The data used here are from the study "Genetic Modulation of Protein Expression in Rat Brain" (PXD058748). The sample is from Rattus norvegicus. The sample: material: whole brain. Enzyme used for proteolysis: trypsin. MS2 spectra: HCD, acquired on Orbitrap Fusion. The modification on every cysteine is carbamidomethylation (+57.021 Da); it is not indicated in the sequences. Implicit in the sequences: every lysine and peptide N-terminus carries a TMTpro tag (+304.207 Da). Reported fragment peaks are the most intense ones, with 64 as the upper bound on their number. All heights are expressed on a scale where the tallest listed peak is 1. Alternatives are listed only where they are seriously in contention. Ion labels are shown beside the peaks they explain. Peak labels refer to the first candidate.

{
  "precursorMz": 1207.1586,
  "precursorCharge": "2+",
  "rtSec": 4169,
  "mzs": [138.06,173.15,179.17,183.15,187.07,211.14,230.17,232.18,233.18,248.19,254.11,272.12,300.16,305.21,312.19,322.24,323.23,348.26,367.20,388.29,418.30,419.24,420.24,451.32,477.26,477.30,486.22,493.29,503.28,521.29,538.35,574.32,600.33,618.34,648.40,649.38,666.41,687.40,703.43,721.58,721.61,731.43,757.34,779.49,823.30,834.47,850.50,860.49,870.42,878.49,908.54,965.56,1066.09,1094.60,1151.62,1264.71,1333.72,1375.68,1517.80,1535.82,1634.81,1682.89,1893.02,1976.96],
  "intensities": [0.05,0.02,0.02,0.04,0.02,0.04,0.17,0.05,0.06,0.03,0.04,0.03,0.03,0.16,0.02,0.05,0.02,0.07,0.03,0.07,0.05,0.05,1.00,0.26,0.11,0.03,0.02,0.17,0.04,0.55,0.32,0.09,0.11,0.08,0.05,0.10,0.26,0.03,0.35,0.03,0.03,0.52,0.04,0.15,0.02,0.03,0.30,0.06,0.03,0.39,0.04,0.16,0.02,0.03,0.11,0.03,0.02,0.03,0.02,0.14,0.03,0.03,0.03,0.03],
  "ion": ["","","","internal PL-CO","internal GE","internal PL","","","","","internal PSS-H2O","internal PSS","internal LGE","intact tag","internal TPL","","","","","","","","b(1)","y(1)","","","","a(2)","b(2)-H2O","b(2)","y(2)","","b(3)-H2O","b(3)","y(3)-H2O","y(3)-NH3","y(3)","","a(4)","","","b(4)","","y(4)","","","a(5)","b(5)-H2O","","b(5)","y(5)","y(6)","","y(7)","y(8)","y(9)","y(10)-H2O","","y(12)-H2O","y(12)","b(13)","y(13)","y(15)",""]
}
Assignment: DTPLFPSSLGEGEIQSK
Match confidence: confident
Mods: only the fixed ones
Molecular formula: C95[13C]14H175N21[15N]4O35
Calculated monoisotopic mass: 2412.3034 Da
Precursor error: -0.3 ppm
Explained intensity: 81%
Cleavages seen: 14 of 16
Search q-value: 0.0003
Protein match: GTPase activating Rap/RanGAP domain-like 3 (Garnl3, A0A8I5ZUD1)
Position in protein: 934-950
Measured neutral mass: 2412.303 Da
Residues whose order the peaks leave open: P6-S8